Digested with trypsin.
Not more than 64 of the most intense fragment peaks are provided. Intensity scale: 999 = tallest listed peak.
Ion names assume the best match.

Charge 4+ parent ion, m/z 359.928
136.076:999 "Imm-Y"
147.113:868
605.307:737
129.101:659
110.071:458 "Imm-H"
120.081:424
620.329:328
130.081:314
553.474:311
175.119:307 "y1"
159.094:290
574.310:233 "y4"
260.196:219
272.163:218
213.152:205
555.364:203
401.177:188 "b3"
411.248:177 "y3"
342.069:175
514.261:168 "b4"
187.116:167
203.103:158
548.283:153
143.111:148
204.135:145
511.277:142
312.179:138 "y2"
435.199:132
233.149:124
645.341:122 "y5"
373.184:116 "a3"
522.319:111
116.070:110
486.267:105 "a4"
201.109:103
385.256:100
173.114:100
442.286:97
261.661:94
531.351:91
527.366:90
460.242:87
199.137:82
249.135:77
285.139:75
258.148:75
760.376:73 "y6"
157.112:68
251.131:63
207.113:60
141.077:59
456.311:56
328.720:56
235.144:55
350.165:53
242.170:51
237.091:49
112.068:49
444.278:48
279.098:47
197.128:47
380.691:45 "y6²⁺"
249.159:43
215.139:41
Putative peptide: DRELYDAYVHR - high, 99%
PTMs: none | Molecular formula: C63H93N19O20 | Monoisotopic mass: 1435.6844 Da | Bond coverage: 8 of 10 | Neutral mass: 1435.683 Da | Residues the ladder does not order: D1-E3